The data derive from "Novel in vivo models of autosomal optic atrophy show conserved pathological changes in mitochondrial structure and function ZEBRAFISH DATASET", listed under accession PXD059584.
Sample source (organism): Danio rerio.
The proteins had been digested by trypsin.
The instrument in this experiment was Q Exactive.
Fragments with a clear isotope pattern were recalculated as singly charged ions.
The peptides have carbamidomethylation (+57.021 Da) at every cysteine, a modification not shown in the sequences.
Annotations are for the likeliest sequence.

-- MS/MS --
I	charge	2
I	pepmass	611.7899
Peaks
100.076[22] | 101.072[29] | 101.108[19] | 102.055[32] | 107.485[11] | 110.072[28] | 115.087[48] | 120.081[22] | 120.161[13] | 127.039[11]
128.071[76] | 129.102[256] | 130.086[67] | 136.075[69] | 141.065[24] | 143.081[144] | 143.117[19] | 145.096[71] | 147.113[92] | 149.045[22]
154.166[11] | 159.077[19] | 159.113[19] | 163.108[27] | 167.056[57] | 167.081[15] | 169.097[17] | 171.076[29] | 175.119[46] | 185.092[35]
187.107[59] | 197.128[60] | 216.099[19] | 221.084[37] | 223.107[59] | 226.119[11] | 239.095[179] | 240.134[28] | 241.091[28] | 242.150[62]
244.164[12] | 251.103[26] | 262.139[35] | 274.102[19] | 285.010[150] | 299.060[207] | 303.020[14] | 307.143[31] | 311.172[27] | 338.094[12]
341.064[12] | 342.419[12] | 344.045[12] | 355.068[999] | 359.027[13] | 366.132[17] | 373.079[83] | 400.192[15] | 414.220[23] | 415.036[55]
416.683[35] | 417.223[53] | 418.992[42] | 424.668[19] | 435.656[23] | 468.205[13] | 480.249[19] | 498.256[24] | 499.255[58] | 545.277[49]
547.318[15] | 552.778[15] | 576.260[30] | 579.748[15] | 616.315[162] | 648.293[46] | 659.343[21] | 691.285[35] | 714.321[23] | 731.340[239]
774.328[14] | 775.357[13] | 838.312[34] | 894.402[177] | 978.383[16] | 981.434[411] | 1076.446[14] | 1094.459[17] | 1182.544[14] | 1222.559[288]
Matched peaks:
175.119	y1 +R
417.223	y3 +NQ
545.277	y4 +Q
616.315	y5 +A
731.340	y6 +D
894.402	y7 +Y
981.434	y8 +S
143.081	b2 +AA
242.150	b3 +V
400.192	y3-NH3
714.321	y6-NH3
311.172	b4-H2O
115.087	a2
366.132	SYD internal
101.072	imm. Q
136.075	imm. Y
Peptide call: AAVSYDAQNQR
How sure: fairly high
Other possibilities: nothing close
Modifications: none
Elemental formula: C50H79N17O19
Calculated mass: 1221.5738 Da
Precursor error: -7.0 ppm
Bonds covered: 8 of 10
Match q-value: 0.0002
From protein: Mammalian ependymin-related protein 1 (epdr1, Q6DH25)
Location: 49-59